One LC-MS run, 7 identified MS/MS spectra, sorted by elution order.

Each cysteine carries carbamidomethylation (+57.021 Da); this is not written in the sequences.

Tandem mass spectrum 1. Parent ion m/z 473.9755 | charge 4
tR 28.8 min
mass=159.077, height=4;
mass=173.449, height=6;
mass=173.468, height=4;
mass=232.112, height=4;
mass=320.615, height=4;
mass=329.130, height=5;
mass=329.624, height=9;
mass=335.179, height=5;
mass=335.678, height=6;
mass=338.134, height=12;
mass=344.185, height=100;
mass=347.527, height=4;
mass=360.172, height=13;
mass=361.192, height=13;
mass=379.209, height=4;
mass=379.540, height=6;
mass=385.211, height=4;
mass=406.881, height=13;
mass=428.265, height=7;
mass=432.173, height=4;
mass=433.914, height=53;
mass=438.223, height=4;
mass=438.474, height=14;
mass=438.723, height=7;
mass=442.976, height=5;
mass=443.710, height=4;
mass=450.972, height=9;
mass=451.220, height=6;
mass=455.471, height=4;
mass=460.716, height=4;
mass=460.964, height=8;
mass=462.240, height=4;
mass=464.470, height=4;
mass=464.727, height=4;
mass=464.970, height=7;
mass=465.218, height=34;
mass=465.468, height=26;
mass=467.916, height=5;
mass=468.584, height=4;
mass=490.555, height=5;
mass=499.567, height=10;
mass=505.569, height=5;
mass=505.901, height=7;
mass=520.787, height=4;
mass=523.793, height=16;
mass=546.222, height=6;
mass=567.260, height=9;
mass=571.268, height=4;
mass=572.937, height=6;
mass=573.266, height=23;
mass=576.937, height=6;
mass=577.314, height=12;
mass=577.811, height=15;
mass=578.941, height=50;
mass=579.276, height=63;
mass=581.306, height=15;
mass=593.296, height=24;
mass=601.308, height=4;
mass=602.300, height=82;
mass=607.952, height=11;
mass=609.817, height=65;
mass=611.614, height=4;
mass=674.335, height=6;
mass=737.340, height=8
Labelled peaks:
- y9(2+), 523.793
- y10(2+), 581.306
- y11(2+), 609.817
- y11(3+), 406.881
- y12(2+), 674.335
- y16(3+), 578.941
- y17(3+), 607.952
- b2, 159.077
- b5, 432.173
- b6, 546.222
- y11-17(2+), 601.308
- y16(3+) iso1, 579.276
Peptide call: ASGSENEGDYNPGRKPSK, high

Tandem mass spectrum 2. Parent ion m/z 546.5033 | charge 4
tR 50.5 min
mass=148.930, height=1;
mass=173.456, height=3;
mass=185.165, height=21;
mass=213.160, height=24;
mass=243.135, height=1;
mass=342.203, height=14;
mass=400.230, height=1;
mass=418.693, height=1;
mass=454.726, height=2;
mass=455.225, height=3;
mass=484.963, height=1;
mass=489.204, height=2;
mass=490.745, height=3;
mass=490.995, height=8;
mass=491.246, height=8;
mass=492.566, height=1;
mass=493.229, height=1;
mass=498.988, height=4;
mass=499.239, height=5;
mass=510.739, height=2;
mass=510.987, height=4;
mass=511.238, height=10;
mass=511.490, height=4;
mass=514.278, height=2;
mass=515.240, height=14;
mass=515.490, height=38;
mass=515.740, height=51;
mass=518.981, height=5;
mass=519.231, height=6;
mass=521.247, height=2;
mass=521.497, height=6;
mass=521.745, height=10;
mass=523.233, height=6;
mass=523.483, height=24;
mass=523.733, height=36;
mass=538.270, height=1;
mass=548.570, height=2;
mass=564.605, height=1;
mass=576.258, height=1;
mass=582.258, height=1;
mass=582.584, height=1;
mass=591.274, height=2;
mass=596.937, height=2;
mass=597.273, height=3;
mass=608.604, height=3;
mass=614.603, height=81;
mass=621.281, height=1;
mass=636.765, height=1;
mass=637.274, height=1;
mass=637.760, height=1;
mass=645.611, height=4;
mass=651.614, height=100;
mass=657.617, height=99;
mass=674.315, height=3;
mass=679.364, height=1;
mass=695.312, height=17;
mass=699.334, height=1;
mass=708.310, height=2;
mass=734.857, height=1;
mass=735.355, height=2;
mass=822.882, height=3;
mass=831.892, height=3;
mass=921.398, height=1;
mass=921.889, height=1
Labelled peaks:
- y3, 493.229
- y5, 621.281
- y6, 708.310
- y7(2+), 418.693
- y14(3+), 548.570
- y15(3+), 582.258
- y16(2+), 921.398
- y16(3+), 614.603
- y17(3+), 657.617
- y18(3+), 695.312
- b2, 213.160
- b3, 342.203
- b12(2+), 674.315
- b13(3+), 492.566
- a2, 185.165
- LE internal, 243.135
Peptide call: VLEPTSTHESEHQSGAWCK, very high

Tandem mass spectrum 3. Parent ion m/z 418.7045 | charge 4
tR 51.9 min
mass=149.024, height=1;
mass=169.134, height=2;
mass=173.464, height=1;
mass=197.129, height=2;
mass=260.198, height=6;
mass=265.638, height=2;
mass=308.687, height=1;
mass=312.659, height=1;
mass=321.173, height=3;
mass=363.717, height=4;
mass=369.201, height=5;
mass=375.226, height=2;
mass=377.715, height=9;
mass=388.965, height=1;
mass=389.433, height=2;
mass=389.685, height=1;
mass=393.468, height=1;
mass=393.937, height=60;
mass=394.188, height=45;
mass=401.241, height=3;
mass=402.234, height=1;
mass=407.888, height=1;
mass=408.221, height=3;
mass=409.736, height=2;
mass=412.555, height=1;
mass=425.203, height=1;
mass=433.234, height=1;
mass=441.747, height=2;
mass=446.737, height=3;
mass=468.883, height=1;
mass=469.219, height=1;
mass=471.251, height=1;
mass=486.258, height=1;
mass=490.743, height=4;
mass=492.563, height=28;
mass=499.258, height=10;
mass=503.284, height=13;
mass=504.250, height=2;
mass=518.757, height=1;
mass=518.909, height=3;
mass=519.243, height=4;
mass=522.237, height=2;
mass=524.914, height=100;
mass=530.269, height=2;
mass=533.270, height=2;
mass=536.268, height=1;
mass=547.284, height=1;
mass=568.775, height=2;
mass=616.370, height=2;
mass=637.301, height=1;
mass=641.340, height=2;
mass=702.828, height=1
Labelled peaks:
- y5, 530.269
- y5(2+), 265.638
- y8(2+), 446.737
- y9(2+), 504.250
- y10(2+), 568.775
- y11(2+), 637.301
- y11(3+), 425.203
- y12(2+), 702.828
- y12(3+), 468.883
- y13(3+), 492.563
- y14(3+), 524.914
- y14(4+), 393.937
- b2, 197.129
- b5, 536.268
- y6-17, 641.340
- y6-17(2+), 321.173
- a2, 169.134
- y14(4+) iso1, 394.188
- y12(3+) iso1, 469.219
Peptide call: VPAMHEDSFKPSGNR, very high

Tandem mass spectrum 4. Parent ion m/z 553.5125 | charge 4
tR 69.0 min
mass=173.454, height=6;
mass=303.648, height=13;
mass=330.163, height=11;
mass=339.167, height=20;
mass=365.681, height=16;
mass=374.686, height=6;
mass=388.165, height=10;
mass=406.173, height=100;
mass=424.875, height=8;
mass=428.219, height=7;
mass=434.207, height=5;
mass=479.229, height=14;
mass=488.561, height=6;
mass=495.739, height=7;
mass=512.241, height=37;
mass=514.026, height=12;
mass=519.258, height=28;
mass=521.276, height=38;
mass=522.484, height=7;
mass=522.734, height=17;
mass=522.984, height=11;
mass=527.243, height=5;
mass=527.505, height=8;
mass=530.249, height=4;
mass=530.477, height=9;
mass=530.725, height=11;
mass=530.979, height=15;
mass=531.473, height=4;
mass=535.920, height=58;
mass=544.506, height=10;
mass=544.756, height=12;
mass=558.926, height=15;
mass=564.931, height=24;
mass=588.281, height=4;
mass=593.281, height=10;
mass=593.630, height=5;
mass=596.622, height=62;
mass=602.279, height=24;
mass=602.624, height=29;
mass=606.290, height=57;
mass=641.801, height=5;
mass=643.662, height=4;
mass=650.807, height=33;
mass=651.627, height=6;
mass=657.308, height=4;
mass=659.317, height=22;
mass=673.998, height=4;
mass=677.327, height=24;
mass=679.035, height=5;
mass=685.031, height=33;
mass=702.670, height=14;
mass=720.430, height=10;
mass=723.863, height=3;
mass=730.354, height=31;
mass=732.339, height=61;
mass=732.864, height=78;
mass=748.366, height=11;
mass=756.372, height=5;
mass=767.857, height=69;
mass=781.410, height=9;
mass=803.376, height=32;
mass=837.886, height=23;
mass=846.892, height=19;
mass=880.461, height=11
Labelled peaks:
- y3, 406.173
- y4, 519.258
- y5, 606.290
- y5(2+), 303.648
- y6, 677.327
- y6(2+), 339.167
- y7, 748.366
- y7(2+), 374.686
- b10(2+), 602.279
- b11(2+), 650.807
- b11(3+), 434.207
- b12(2+), 732.339
- b12(3+), 488.561
- b13(2+), 767.857
- b13(3+), 512.241
- b14(2+), 803.376
- b14(3+), 535.920
- b15(2+), 846.892
- b15(3+), 564.931
- b16(3+), 602.624
- b18(3+), 702.670
- y3-18, 388.165
- y5-18, 588.281
- y6-18, 659.317
- y6-18(2+), 330.163
- y7-18, 730.354
- y7-18(2+), 365.681
- y9-18(2+), 495.739
- b11-18(2+), 641.801
- b15-18(2+), 837.886
Peptide call: LKEESRDEESPYAASLYHS, high

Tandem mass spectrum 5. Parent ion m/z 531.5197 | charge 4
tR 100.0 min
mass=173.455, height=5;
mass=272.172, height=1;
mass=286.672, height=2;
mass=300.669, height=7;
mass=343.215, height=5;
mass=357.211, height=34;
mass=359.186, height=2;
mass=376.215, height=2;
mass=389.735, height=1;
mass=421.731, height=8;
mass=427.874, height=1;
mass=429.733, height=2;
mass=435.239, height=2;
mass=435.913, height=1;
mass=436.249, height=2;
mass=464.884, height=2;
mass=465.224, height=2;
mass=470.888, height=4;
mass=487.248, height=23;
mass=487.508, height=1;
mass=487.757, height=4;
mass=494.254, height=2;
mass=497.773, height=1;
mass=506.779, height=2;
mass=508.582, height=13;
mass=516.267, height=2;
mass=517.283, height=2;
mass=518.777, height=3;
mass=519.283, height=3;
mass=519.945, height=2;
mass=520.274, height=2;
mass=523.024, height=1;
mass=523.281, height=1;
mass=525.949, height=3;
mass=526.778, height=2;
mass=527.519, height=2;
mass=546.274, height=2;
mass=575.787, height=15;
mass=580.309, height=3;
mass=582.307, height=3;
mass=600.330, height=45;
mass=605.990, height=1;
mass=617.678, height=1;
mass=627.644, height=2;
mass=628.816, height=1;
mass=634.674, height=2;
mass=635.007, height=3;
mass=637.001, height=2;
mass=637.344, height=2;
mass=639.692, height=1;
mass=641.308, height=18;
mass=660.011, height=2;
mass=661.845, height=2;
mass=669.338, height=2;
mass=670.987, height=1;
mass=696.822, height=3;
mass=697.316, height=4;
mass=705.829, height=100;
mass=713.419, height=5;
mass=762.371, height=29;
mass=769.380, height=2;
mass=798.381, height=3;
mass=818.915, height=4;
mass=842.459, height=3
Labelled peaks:
- y7(2+), 429.733
- y8(2+), 494.254
- y9(2+), 575.787
- y10(2+), 641.308
- y10(3+), 427.874
- y11(2+), 705.829
- y11(3+), 470.888
- y12(2+), 762.371
- y12(3+), 508.582
- y13(2+), 818.915
- y13(3+), 546.274
- b3, 359.186
- b4, 487.248
- b5, 600.330
- b5(2+), 300.669
- b6, 713.419
- b6(2+), 357.211
- b7, 842.459
- b7(2+), 421.731
- y11-18(2+), 696.822
- y11-17(2+), 697.316
Peptide call: RAMQIIEMYEPDEELKK, very high

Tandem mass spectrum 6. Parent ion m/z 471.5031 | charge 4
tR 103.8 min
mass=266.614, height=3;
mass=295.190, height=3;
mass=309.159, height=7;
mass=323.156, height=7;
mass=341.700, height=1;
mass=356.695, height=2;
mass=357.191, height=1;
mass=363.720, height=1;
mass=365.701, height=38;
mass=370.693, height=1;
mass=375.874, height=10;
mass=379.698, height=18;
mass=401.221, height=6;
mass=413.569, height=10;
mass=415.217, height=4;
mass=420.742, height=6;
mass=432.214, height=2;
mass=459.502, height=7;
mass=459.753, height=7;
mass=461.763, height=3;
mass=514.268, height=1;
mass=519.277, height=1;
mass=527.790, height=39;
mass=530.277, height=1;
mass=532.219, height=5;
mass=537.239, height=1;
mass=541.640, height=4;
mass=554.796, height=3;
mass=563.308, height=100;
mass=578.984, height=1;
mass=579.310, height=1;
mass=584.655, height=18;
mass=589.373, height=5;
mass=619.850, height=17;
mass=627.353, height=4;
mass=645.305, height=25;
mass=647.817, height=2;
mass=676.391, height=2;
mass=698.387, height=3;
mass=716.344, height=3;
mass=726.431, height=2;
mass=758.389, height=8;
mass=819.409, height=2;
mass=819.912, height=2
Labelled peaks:
- y5, 589.373
- y5(2+), 295.190
- y6, 726.431
- y6(2+), 363.720
- y7(2+), 420.742
- y9(2+), 527.790
- y10(2+), 563.308
- y10(3+), 375.874
- y11(2+), 619.850
- y11(3+), 413.569
- y12(2+), 676.391
- y14(3+), 541.640
- y15(3+), 584.655
- b4, 532.219
- b4(2+), 266.614
- b5, 645.305
- b5(2+), 323.156
- b6, 758.389
- b6(2+), 379.698
- b7(2+), 415.217
- b11(2+), 647.817
- b11(3+), 432.214
- b14(2+), 819.409
- y8-17(2+), 461.763
- y9-17(2+), 519.277
- y10-17(2+), 554.796
- b6-18(2+), 370.693
- b14(2+) iso1, 819.912
Peptide call: MERDILADVNHPFVVK, very high

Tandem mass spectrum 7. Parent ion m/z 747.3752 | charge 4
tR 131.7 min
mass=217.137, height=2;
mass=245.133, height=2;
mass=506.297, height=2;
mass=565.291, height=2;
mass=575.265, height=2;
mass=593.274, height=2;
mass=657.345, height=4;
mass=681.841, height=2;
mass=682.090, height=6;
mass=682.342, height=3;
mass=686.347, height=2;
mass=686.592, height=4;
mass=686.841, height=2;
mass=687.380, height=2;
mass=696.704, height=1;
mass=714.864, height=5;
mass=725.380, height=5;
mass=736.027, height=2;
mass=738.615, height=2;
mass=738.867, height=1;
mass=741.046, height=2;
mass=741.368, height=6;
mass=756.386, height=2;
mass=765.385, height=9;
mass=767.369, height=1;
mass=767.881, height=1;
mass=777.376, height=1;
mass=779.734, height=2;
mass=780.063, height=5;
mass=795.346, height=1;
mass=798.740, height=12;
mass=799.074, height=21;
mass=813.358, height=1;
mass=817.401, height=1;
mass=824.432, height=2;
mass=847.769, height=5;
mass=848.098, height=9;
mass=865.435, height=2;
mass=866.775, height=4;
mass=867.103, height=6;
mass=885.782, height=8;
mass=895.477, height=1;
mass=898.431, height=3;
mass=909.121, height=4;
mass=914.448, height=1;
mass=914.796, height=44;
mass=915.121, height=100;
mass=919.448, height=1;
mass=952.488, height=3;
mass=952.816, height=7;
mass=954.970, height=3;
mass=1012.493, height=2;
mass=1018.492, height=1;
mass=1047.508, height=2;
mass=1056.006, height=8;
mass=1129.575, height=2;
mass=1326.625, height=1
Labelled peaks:
- y9(2+), 506.297
- y12(2+), 657.345
- y13(2+), 714.864
- y14(2+), 765.385
- y16(2+), 865.435
- y20(3+), 725.380
- y21(3+), 779.734
- y22(3+), 798.740
- y23(3+), 847.769
- y24(3+), 866.775
- y25(3+), 885.782
- y26(3+), 914.796
- y26(4+), 686.347
- y27(3+), 952.488
- b2, 245.133
- b6, 593.274
- b8, 813.358
- y14-18(2+), 756.386
- b6-18, 575.265
- b8-18, 795.346
- b13-18, 1326.625
- a2, 217.137
- y26(4+) iso1, 686.592
- y26(4+) iso2, 686.841
- y21(3+) iso1, 780.063
- y22(3+) iso1, 799.074
- y23(3+) iso1, 848.098
- y24(3+) iso1, 867.103
- y27(3+) iso1, 952.816
Peptide call: MLSGGFGYSPFLSITDGNMPATRPASRR, high

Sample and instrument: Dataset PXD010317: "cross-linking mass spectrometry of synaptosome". The sample material stems from Mus musculus. Cross-linking mass spectrometry with the MS-cleavable cross-linker DSSO was used to map protein-protein interactions and complex architecture in synaptosome and microsome fractions from mouse hippocampus and cerebellum. Each preparation was fractionated by strong cation exchange and the later, higher-charged fractions were analysed by LC-MS. The sample: run type: fraction series; strain: C57BL/6; material: cerebellum; extract: synaptosome fraction; treatment: DSSO cross-linking; fraction: SCX fraction 19. Proteins were proteolysed with trypsin. MS2 spectra: CID, acquired on LTQ Orbitrap Elite.